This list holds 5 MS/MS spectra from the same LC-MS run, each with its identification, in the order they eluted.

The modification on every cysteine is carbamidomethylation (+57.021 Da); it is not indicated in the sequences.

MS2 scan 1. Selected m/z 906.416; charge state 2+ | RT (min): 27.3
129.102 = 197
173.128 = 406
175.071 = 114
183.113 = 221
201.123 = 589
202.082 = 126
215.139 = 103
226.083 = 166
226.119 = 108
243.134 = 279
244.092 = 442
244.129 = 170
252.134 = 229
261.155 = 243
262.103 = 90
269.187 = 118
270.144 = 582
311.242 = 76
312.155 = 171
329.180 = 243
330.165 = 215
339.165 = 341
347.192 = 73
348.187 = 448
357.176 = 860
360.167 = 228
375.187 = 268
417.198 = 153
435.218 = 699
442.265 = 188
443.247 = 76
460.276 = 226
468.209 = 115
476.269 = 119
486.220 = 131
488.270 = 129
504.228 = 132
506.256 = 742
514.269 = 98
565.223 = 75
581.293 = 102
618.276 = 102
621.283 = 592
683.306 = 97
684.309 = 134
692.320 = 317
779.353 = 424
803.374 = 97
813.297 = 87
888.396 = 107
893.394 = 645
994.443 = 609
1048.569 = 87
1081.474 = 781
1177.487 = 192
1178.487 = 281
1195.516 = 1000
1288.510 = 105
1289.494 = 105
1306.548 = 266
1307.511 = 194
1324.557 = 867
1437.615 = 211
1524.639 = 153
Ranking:
#1 ISSSLENSTNSADASSNK, probability 99%
Backbone bonds with an ion: 14 of 17 | Protein match: Ran-binding protein 3 (RANBP3, Q9H6Z4)
Peak annotations:
129.102 = 197 "y1-H2O"
173.128 = 406 "a2"
175.071 = 114 "SS internal"
183.113 = 221 "b2-H2O"
201.123 = 589 "b2"
202.082 = 126 "NS internal"
215.139 = 103 "LE-CO internal"
226.083 = 166 "EN-H2O internal"
226.119 = 108 "none"
243.134 = 279 "LE internal"
244.092 = 442 "EN internal"
244.129 = 170 "y2-NH3"
252.134 = 229 "none"
261.155 = 243 "y2"
262.103 = 90 "SSS internal"
269.187 = 118 "none"
270.144 = 582 "b3-H2O"
311.242 = 76 "none"
312.155 = 171 "SLE-H2O internal"
329.180 = 243 "none"
330.165 = 215 "SLE internal"
339.165 = 341 "none"
347.192 = 73 "a4"
348.187 = 448 "y3"
357.176 = 860 "b4-H2O"
360.167 = 228 "none"
375.187 = 268 "b4"
417.198 = 153 "SSLE internal"
435.218 = 699 "y4"
442.265 = 188 "none"
443.247 = 76 "none"
460.276 = 226 "a5"
468.209 = 115 "none"
476.269 = 119 "none"
486.220 = 131 "none"
488.270 = 129 "b5"
504.228 = 132 "none"
506.256 = 742 "y5"
514.269 = 98 "none"
565.223 = 75 "none"
581.293 = 102 "none"
618.276 = 102 "none"
621.283 = 592 "y6"
683.306 = 97 "none"
684.309 = 134 "none"
692.320 = 317 "y7"
779.353 = 424 "y8"
803.374 = 97 "none"
813.297 = 87 "none"
888.396 = 107 "none"
893.394 = 645 "y9"
994.443 = 609 "y10"
1048.569 = 87 "none"
1081.474 = 781 "y11"
1177.487 = 192 "none"
1178.487 = 281 "y12-NH3"
1195.516 = 1000 "y12"
1288.510 = 105 "none"
1289.494 = 105 "none"
1306.548 = 266 "y13-H2O"
1307.511 = 194 "none"
1324.557 = 867 "y13"
1437.615 = 211 "none"
1524.639 = 153 "none"

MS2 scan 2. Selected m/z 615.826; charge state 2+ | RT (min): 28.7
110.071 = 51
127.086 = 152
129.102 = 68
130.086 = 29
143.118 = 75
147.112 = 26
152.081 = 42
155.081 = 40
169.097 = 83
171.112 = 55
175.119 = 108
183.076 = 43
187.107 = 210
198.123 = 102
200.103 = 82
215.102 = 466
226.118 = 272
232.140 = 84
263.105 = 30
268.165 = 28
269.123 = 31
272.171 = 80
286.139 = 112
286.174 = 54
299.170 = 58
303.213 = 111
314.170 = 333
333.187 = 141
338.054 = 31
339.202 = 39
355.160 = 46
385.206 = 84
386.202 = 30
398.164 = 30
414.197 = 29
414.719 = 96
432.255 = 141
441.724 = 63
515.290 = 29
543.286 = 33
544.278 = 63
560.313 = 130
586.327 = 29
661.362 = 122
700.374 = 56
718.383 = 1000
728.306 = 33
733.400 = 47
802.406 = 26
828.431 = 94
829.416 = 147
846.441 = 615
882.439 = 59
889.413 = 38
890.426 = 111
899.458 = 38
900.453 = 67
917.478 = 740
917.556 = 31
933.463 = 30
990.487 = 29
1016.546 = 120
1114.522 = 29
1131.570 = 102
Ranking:
#1 VDVAQGTQVTGR, probability 99%
Backbone bonds with an ion: 11 of 11 | Protein match: Proliferation-associated protein 2G4 (PA2G4, Q9UQ80)
Peak annotations:
110.071 = 51 "none"
127.086 = 152 "none"
129.102 = 68 "none"
130.086 = 29 "none"
143.118 = 75 "VA-CO internal"
147.112 = 26 "none"
152.081 = 42 "none"
155.081 = 40 "none"
169.097 = 83 "none"
171.112 = 55 "VA internal"
175.119 = 108 "y1"
183.076 = 43 "none"
187.107 = 210 "a2"
198.123 = 102 "none"
200.103 = 82 "AQ internal"
215.102 = 466 "b2"
226.118 = 272 "none"
232.140 = 84 "y2"
263.105 = 30 "none"
268.165 = 28 "none"
269.123 = 31 "none"
272.171 = 80 "none"
286.139 = 112 "DVA internal"
286.174 = 54 "a3"
299.170 = 58 "VAQ internal"
303.213 = 111 "none"
314.170 = 333 "b3"
333.187 = 141 "y3"
338.054 = 31 "none"
339.202 = 39 "none"
355.160 = 46 "none"
385.206 = 84 "b4"
386.202 = 30 "GTQV internal"
398.164 = 30 "none"
414.197 = 29 "DVAQ internal"
414.719 = 96 "y8-H2O²⁺"
432.255 = 141 "y4"
441.724 = 63 "none"
515.290 = 29 "none"
543.286 = 33 "y5-NH3"
544.278 = 63 "none"
560.313 = 130 "y5"
586.327 = 29 "none"
661.362 = 122 "y6"
700.374 = 56 "y7-H2O"
718.383 = 1000 "y7"
728.306 = 33 "none"
733.400 = 47 "none"
802.406 = 26 "none"
828.431 = 94 "y8-H2O"
829.416 = 147 "y8-NH3"
846.441 = 615 "y8"
882.439 = 59 "none"
889.413 = 38 "none"
890.426 = 111 "none"
899.458 = 38 "none"
900.453 = 67 "y9-NH3"
917.478 = 740 "y9"
917.556 = 31 "none"
933.463 = 30 "none"
990.487 = 29 "none"
1016.546 = 120 "y10"
1114.522 = 29 "none"
1131.570 = 102 "y11"

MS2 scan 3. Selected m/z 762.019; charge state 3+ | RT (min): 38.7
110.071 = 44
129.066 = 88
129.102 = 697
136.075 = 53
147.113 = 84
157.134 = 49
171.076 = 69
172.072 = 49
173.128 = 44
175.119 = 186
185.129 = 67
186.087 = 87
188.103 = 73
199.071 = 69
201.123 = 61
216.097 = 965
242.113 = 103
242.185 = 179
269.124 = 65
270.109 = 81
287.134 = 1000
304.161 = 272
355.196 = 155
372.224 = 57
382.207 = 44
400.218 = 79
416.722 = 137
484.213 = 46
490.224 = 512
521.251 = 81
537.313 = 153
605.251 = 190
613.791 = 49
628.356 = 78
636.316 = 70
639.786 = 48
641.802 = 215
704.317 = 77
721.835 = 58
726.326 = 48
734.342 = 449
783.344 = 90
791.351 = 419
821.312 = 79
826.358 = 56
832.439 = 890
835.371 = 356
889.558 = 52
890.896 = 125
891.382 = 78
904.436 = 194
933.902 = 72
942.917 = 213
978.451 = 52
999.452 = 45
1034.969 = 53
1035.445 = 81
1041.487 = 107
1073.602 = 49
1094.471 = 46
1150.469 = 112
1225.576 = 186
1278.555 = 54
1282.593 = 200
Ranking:
#1 TNALSQSN[Deamidated]GQGPSHLSVDGEER, probability 98%
Backbone bonds with an ion: 15 of 21 | Protein match: E3 ubiquitin-protein ligase UBR4 (UBR4, Q5T4S7)
Peak annotations:
110.071 = 44 "imm. H"
129.066 = 88 "none"
129.102 = 697 "none"
136.075 = 53 "none"
147.113 = 84 "none"
157.134 = 49 "AL-CO internal"
171.076 = 69 "none"
172.072 = 49 "none"
173.128 = 44 "LS-CO internal"
175.119 = 186 "y1"
185.129 = 67 "AL internal"
186.087 = 87 "NA internal"
188.103 = 73 "a2"
199.071 = 69 "b2-NH3"
201.123 = 61 "LS internal"
216.097 = 965 "b2"
242.113 = 103 "GPS internal"
242.185 = 179 "none"
269.124 = 65 "b3-H2O"
270.109 = 81 "b3-NH3"
287.134 = 1000 "b3"
304.161 = 272 "y2"
355.196 = 155 "none"
372.224 = 57 "a4"
382.207 = 44 "b4-H2O"
400.218 = 79 "b4"
416.722 = 137 "none"
484.213 = 46 "none"
490.224 = 512 "y4"
521.251 = 81 "y9²⁺"
537.313 = 153 "none"
605.251 = 190 "y5"
613.791 = 49 "none"
628.356 = 78 "none"
636.316 = 70 "none"
639.786 = 48 "none"
641.802 = 215 "y12²⁺"
704.317 = 77 "y6"
721.835 = 58 "none"
726.326 = 48 "none"
734.342 = 449 "y14²⁺"
783.344 = 90 "y15-NH3²⁺"
791.351 = 419 "y7"
821.312 = 79 "none"
826.358 = 56 "none"
832.439 = 890 "none"
835.371 = 356 "y16²⁺"
889.558 = 52 "none"
890.896 = 125 "none"
891.382 = 78 "none"
904.436 = 194 "y8"
933.902 = 72 "none"
942.917 = 213 "y18²⁺"
978.451 = 52 "none"
999.452 = 45 "y19²⁺"
1034.969 = 53 "y20²⁺"
1035.445 = 81 "none"
1041.487 = 107 "y9"
1073.602 = 49 "none"
1094.471 = 46 "none"
1150.469 = 112 "none"
1225.576 = 186 "y11"
1278.555 = 54 "none"
1282.593 = 200 "y12"

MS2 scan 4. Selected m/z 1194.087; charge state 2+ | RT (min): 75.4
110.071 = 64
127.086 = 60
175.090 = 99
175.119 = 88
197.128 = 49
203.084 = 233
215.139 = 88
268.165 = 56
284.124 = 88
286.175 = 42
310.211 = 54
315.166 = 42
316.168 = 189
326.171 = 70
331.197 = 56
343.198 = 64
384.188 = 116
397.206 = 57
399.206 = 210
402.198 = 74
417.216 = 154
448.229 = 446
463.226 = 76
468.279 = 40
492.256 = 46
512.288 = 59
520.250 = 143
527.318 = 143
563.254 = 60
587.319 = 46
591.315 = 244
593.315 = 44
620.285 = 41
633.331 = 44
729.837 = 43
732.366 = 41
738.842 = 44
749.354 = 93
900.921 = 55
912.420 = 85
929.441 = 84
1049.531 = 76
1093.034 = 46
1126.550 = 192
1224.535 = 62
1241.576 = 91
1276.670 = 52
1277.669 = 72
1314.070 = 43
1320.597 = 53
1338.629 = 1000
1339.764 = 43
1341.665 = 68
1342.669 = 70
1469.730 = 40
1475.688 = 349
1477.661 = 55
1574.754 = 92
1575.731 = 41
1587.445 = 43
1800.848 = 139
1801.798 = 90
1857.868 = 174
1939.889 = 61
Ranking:
#1 AMLTLGPEVHPDTIYSVDWSR, probability 99%
Backbone bonds with an ion: 15 of 20 | Protein match: Coronin-1A (CORO1A, P31146)
Peak annotations:
110.071 = 64 "imm. H"
127.086 = 60 "none"
175.090 = 99 "a2"
175.119 = 88 "y1"
197.128 = 49 "LT-H2O internal"
203.084 = 233 "b2"
215.139 = 88 "LT internal"
268.165 = 56 "LGP internal"
284.124 = 88 "GPE internal"
286.175 = 42 "none"
310.211 = 54 "none"
315.166 = 42 "none"
316.168 = 189 "b3"
326.171 = 70 "PEV internal"
331.197 = 56 "none"
343.198 = 64 "none"
384.188 = 116 "none"
397.206 = 57 "LGPE internal"
399.206 = 210 "b4-H2O"
402.198 = 74 "none"
417.216 = 154 "b4"
448.229 = 446 "y3"
463.226 = 76 "PEVH internal"
468.279 = 40 "none"
492.256 = 46 "none"
512.288 = 59 "b5-H2O"
520.250 = 143 "none"
527.318 = 143 "none"
563.254 = 60 "y4"
587.319 = 46 "b6"
591.315 = 244 "none"
593.315 = 44 "none"
620.285 = 41 "none"
633.331 = 44 "none"
729.837 = 43 "y12-NH3²⁺"
732.366 = 41 "none"
738.842 = 44 "none"
749.354 = 93 "y6"
900.921 = 55 "y15²⁺"
912.420 = 85 "y7"
929.441 = 84 "y16²⁺"
1049.531 = 76 "b10"
1093.034 = 46 "none"
1126.550 = 192 "y9"
1224.535 = 62 "none"
1241.576 = 91 "y10"
1276.670 = 52 "none"
1277.669 = 72 "none"
1314.070 = 43 "none"
1320.597 = 53 "none"
1338.629 = 1000 "y11"
1339.764 = 43 "none"
1341.665 = 68 "none"
1342.669 = 70 "none"
1469.730 = 40 "none"
1475.688 = 349 "y12"
1477.661 = 55 "none"
1574.754 = 92 "y13"
1575.731 = 41 "none"
1587.445 = 43 "none"
1800.848 = 139 "y15"
1801.798 = 90 "none"
1857.868 = 174 "y16"
1939.889 = 61 "none"

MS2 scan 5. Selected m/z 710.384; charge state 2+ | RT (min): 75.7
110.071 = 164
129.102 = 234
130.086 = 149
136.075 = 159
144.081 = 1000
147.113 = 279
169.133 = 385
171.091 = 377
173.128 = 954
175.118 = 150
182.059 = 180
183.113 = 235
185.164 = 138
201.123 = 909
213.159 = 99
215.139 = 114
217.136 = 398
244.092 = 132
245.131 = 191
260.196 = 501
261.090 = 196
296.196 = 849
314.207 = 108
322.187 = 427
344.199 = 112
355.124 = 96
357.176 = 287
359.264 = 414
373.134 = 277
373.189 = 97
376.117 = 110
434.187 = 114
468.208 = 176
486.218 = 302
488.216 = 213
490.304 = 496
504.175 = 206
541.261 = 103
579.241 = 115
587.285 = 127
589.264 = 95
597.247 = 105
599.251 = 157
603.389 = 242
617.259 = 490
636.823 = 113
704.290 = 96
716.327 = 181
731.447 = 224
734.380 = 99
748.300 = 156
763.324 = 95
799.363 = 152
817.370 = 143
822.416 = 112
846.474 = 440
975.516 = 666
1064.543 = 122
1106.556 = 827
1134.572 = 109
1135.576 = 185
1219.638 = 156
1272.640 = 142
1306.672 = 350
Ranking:
#1 ISLMEDQLMVLK, probability 99%
Backbone bonds with an ion: 11 of 11 | Protein match: ATP-dependent DNA helicase Q1 (RECQL, P46063)
Peak annotations:
110.071 = 164 "none"
129.102 = 234 "y1-H2O"
130.086 = 149 "y1-NH3"
136.075 = 159 "none"
144.081 = 1000 "none"
147.113 = 279 "y1"
169.133 = 385 "none"
171.091 = 377 "none"
173.128 = 954 "a2"
175.118 = 150 "none"
182.059 = 180 "none"
183.113 = 235 "b2-H2O"
185.164 = 138 "VL-CO internal"
201.123 = 909 "b2"
213.159 = 99 "VL internal"
215.139 = 114 "none"
217.136 = 398 "LM-CO internal"
244.092 = 132 "DQ internal"
245.131 = 191 "LM internal"
260.196 = 501 "y2"
261.090 = 196 "ME internal"
296.196 = 849 "b3-H2O"
314.207 = 108 "b3"
322.187 = 427 "none"
344.199 = 112 "LMV internal"
355.124 = 96 "EDQ-H2O internal"
357.176 = 287 "DQL internal"
359.264 = 414 "y3"
373.134 = 277 "EDQ internal"
373.189 = 97 "QLM internal"
376.117 = 110 "MED internal"
434.187 = 114 "none"
468.208 = 176 "none"
486.218 = 302 "EDQL internal"
488.216 = 213 "DQLM internal"
490.304 = 496 "y4"
504.175 = 206 "MEDQ internal"
541.261 = 103 "none"
579.241 = 115 "none"
587.285 = 127 "none"
589.264 = 95 "none"
597.247 = 105 "none"
599.251 = 157 "none"
603.389 = 242 "y5"
617.259 = 490 "none"
636.823 = 113 "none"
704.290 = 96 "none"
716.327 = 181 "none"
731.447 = 224 "y6"
734.380 = 99 "none"
748.300 = 156 "none"
763.324 = 95 "none"
799.363 = 152 "b7-H2O"
817.370 = 143 "b7"
822.416 = 112 "none"
846.474 = 440 "y7"
975.516 = 666 "y8"
1064.543 = 122 "none"
1106.556 = 827 "y9"
1134.572 = 109 "none"
1135.576 = 185 "none"
1219.638 = 156 "y10"
1272.640 = 142 "none"
1306.672 = 350 "y11"

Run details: In terms of species, the sample is from Homo sapiens. Experimental condition: clinical group: histologically normal; time: adult; material: B cells; extract: basic reversed-phase peptide fractionation; method: basic reversed-phase fractionation, LTQ Orbitrap Elite; fraction: 21. The technique used to fragment the peptides was HCD.